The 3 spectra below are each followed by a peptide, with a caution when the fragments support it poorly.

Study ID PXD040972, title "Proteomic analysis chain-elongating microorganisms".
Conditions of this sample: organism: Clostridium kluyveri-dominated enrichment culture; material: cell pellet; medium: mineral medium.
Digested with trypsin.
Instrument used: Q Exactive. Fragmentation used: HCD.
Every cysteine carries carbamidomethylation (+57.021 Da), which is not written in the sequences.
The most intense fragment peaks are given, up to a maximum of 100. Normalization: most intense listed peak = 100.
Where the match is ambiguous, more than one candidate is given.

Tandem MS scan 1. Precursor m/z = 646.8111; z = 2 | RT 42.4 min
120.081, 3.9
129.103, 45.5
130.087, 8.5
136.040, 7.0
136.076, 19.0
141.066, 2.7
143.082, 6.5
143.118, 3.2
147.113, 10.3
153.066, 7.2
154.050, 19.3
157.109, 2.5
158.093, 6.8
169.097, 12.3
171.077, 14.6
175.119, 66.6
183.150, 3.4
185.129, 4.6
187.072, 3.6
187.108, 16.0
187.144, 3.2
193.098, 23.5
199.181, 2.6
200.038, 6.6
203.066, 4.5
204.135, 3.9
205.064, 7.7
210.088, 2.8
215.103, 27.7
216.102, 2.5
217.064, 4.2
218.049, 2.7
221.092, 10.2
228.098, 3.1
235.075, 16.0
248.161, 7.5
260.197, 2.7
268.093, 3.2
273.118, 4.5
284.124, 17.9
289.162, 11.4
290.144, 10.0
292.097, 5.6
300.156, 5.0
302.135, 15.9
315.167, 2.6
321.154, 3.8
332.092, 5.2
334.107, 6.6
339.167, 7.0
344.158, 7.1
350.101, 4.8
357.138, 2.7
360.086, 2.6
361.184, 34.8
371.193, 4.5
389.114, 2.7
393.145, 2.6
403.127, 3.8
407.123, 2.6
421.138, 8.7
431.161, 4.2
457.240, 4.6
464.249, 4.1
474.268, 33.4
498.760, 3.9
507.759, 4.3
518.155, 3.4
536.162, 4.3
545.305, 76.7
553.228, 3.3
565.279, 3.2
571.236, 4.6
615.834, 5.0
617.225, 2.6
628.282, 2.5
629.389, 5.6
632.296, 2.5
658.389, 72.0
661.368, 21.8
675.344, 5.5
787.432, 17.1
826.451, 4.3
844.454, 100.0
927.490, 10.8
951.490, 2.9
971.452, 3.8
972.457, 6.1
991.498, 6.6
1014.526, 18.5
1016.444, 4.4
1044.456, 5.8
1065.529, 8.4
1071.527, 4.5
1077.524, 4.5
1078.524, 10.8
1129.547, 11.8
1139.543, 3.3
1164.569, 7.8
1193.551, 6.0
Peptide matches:
1. VDSM(ox)GEIALADR, medium, 75%
Assignments: 157.11 y1-H2O, 158.09 y1-NH3, 175.12 y1, 185.13 int IA, 187.07 int GE, 187.11 a2, 203.07 int DS, 205.06 int M(ox)G, 215.10 b2, 217.06 int SM(ox)-H2O, 235.08 int SM(ox), 273.12 y2-NH3, 284.12 b3-H2O, 290.14 y2, 292.10 int SM(ox)G, 300.16 int GEI, 302.14 b3, 332.09 int DSM(ox)-H2O, 334.11 int M(ox)GE, 344.16 y3-NH3, 350.10 int DSM(ox), 361.18 y3, 371.19 int GEIA, 407.12 int DSM(ox)G, 421.14 int SM(ox)GE, 431.16 b4-H2O, 457.24 y4-NH3, 474.27 y4, 545.31 y5, 571.24 b6-CH4SO, 617.23 b6-H2O, 658.39 y6, 787.43 y7, 826.45 y8-H2O, 844.45 y8, 927.49 y9-CH4SO, 991.50 y9, 1014.53 y10-CH4SO, 1078.52 y10, 1129.55 y11-CH4SO, 1193.55 y11

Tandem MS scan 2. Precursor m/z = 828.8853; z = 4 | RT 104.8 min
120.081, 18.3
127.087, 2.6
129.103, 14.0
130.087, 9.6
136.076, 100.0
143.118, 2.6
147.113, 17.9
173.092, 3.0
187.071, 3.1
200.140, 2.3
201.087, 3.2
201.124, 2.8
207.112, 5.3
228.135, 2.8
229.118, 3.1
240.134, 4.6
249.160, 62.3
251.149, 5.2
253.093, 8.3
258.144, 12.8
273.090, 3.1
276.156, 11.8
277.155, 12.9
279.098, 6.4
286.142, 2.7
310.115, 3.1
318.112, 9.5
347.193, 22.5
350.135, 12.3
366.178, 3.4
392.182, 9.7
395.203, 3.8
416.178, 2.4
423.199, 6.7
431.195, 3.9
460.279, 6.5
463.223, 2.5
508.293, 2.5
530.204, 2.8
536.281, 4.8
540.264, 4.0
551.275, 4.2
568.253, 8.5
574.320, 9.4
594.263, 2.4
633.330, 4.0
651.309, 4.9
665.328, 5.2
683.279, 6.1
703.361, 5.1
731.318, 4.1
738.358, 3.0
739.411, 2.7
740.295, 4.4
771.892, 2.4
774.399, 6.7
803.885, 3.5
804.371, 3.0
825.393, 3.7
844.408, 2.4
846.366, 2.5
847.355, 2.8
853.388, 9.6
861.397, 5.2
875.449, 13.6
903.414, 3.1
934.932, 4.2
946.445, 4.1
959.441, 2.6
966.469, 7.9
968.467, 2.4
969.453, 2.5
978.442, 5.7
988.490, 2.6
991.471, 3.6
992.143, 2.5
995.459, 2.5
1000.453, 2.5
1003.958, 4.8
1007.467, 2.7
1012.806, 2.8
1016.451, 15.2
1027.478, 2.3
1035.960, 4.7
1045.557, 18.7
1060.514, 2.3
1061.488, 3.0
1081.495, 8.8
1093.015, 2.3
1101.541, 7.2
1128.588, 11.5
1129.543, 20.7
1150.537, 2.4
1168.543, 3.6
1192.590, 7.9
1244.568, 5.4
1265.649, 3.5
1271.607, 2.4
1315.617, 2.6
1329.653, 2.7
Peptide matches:
1. IYDAMLHDGLIDSFNN(deam)YHM(ox)GITAENIAEK, low, 55%
2. IYDAMLHDGLIDSFN(deam)NYHM(ox)GITAENIAEK, low, 40%
The peaks do not settle the modification site.
Assignments for the first candidate: 120.08 imm F, 129.10 y1-H2O, 130.09 y1-NH3, 136.08 imm Y, 147.11 y1, 173.09 int TA, 187.07 int DA, 200.14 int NI-CO, 201.09 int AE, 201.12 int ID-CO, 228.14 int NI, 229.12 int ID, 249.16 a2, 251.15 int LH, 253.09 int HD, 258.14 y2-H2O, 276.16 y2, 277.16 b2, 279.10 int YD, 286.14 int DGL, 310.12 int HDG, 318.11 int DAM, 347.19 y3, 350.14 int YDA, 366.18 int LHD, 392.18 b3, 416.18 int TAEN, 423.20 int LHDG, 431.20 int DAML, 460.28 y4, 463.22 b4, 530.20 int NN(deam)YH, 574.32 y5, 594.26 b5, 633.33 y12-CH4SO++, 665.33 y12++, 703.36 y6, 738.36 y13-NH3++, 774.40 y7, 804.37 y14++, 844.41 b7, 853.39 b15++, 861.40 y15++, 875.45 y8, 934.93 y16++, 946.45 y17-CH4SO++, 959.44 b8, 969.45 y17-H2O++, 978.44 y17++, 1003.96 y18-CH4SO++, 1012.81 y27+++, 1016.45 b9, 1035.96 y18++, 1045.56 y10, 1101.54 a10, 1128.59 y11-CH4SO, 1129.54 b10, 1168.54 y21-H2O++, 1192.59 y11, 1265.65 y12-CH4SO, 1329.65 y12

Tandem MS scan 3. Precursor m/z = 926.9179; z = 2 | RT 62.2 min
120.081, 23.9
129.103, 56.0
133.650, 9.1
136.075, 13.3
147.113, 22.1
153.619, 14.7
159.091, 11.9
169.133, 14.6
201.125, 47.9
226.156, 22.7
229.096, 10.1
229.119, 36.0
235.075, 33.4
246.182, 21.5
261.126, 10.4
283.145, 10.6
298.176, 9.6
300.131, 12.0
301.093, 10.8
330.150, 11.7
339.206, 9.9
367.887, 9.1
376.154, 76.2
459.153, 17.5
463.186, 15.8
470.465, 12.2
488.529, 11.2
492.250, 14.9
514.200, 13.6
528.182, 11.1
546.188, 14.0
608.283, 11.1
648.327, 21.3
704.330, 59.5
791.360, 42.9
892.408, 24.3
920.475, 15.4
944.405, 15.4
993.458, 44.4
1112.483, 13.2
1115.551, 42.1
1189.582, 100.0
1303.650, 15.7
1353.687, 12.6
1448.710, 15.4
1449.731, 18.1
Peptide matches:
1. DIM(ox)SSNPVTTSPDMDVK, medium, 75%
Assignments: 129.10 y1-H2O, 147.11 y1, 201.13 a2, 229.12 b2, 235.08 int M(ox)S, 246.18 y2, 261.13 int IM(ox), 298.18 int PVT, 376.15 b3, 459.15 int PDMD, 463.19 b4, 492.25 y4, 704.33 y6, 791.36 y7, 892.41 y8, 944.41 b9-NH3, 993.46 y9, 1189.58 y11